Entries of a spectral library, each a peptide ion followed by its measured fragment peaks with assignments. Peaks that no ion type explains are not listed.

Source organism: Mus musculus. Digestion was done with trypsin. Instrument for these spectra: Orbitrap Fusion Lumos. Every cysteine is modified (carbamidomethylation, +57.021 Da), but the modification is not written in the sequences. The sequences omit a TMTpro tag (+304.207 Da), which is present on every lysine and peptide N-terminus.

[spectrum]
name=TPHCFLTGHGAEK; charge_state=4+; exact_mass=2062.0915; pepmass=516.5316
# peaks
102.055[41] <immonium E>
110.072[1000] <immonium H>
120.081[42] <immonium F>
167.094[55] <int GH-CO>
195.089[59] <int GH>
207.125[32] <int PH-CO>
235.119[58] <int PH>
280.112[77] <int CF-CO>
305.216[97] <intact tag>
308.107[46] <int CF>
320.692[150] <b3++>
378.269[39] <a1>
400.708[223] <b4++>
406.264[472] <b1>
423.246[51] <y5++>
451.323[193] <y1>
474.243[112] <b5++>
485.311[28] <b2-H2O>
530.784[37] <b6++>
572.302[50] <b7-H2O++>
580.365[126] <y2>
600.814[33] <b8-H2O++>
609.819[61] <b8++>
612.382[35] <a3>
640.377[107] <b3>
651.402[70] <y3>
708.424[202] <y4>
Confidence: 99%

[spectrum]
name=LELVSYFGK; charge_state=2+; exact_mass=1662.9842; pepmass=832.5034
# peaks
120.082[75] <immonium F>
136.077[86] <immonium Y>
305.216[403] <intact tag>
390.305[269] <a1>
418.301[508] <b1>
451.321[224] <y1>
508.344[382] <y2>
519.349[107] <a2>
547.343[1000] <b2>
632.432[205] <a3>
655.413[351] <y3>
660.428[900] <b3>
731.506[136] <a4>
759.498[604] <b4>
818.484[208] <y4>
828.518[224] <b5-H2O>
846.525[362] <b5>
905.508[451] <y5>
991.581[194] <b6-H2O>
1004.584[105] <y6>
1009.595[80] <b6>
1117.664[107] <y7>
1246.716[66] <y8>
Confidence: 99%

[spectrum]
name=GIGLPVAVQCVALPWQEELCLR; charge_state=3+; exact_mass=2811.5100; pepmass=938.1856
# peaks
101.072[81] <immonium Q>
159.093[58] <immonium W>
169.135[101] <int PV-CO>
175.120[128] <y1>
197.130[90] <int PV>
268.168[151] <int GLP>
284.141[51] <int PW>
331.147[64] <int CVA>
362.239[58] <b1>
448.239[54] <y3>
532.345[190] <b3>
561.324[79] <y4>
617.430[107] <a4>
645.429[1000] <b4>
690.364[83] <y5>
841.546[211] <b6>
912.588[339] <b7>
1011.656[139] <b8>
1230.600[501] <y9>
1343.685[111] <y10>
1414.725[108] <y11>
Confidence: 99%

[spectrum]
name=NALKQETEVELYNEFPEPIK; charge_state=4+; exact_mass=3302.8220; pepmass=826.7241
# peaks
102.055[78] <immonium E>
120.081[368] <immonium F>
136.076[290] <immonium Y>
199.109[194] <int PE-CO>
226.083[66] <int NE-H2O>
227.104[201] <int PE>
244.094[91] <int NE>
278.115[73] <int YN>
305.216[119] <intact tag>
331.234[287] <y3++>
451.322[711] <y1>
490.296[112] <b2>
518.346[238] <b4++>
564.407[233] <y2>
582.377[142] <b5++>
603.383[70] <b3>
646.898[232] <b6++>
661.460[890] <y3>
697.422[168] <b7++>
752.937[68] <b8-H2O++>
761.944[680] <b8++>
772.491[68] <y4-H2O>
790.506[79] <y4>
811.478[373] <b9++>
876.000[1000] <b10++>
887.557[431] <y5>
932.543[351] <b11++>
Confidence: 90%

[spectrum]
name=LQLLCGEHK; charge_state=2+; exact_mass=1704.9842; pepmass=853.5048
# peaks
110.072[404] <immonium H>
305.216[419] <intact tag>
390.305[288] <a1>
418.303[685] <b1>
451.325[627] <y1>
546.361[1000] <b2>
588.385[685] <y2>
631.451[164] <a3>
659.440[806] <b3>
772.525[446] <b4>
774.450[417] <y4>
934.476[400] <y5>
989.575[163] <b6>
1047.583[264] <y6>
1118.620[269] <b7>
1160.659[203] <y7>
Confidence: 99%

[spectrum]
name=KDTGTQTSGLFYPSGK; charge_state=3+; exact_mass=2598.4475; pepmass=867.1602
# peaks
120.083[131] <immonium F>
136.076[146] <immonium Y>
305.217[114] <intact tag>
346.720[128] <y4++>
426.780[121] <b2++>
451.324[150] <y1>
508.345[225] <y2>
595.377[281] <y3>
611.367[108] <b6-H2O++>
620.368[147] <b6++>
670.899[171] <b7++>
692.429[1000] <y4>
705.410[136] <b8-H2O++>
714.410[160] <b8++>
733.920[162] <b9-H2O++>
742.916[562] <b9++>
799.455[213] <b10++>
799.959[329] <b10++ isotope>
855.510[219] <y5>
1002.568[119] <y6>
Confidence: 99%